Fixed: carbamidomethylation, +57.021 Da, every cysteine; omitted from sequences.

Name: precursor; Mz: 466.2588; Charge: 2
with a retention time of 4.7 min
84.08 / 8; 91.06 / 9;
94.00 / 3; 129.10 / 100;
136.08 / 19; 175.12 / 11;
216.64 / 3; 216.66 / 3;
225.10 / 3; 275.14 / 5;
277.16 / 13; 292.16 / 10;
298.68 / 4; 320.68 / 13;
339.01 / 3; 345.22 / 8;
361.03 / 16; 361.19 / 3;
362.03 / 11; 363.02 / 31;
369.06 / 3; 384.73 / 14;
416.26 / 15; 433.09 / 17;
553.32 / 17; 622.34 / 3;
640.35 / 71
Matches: {"YKSHAGLR": 0.99}
Molecular formula: C41H66N14O11
Calculated monoisotopic mass: 930.5035 Da
Error: -0.5 ppm
Cleavages seen: 6 of 7
Source protein: Oxidoreductase (FRAAL5173, Q0RFD3)
Position in protein: 216-223
Taxon: Frankia alni
Measured neutral mass: 930.503 Da
Stretches of unproven order: G6-L7
Fragment annotation:
| m/z | ion |
|---|---|
| 84.08 | imm. K-NH3 |
| 136.08 | imm. Y |
| 175.12 | y1 |
| 225.10 | int SH |
| 275.14 | b2-NH3 |
| 277.16 | y5²⁺ |
| 292.16 | b2 |
| 320.68 | y6²⁺ |
| 345.22 | y3 |
| 361.19 | b3-H2O |
| 384.73 | y7²⁺ |
| 416.26 | y4 |
| 553.32 | y5 |
| 622.34 | y6-H2O |
| 640.35 | y6 |

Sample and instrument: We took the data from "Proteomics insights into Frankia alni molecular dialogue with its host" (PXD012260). This one is from Frankia alni ACN14a. Recorded for this sample: strain: ACN14a. Digest: trypsin. Mass spectrometer: Q Exactive.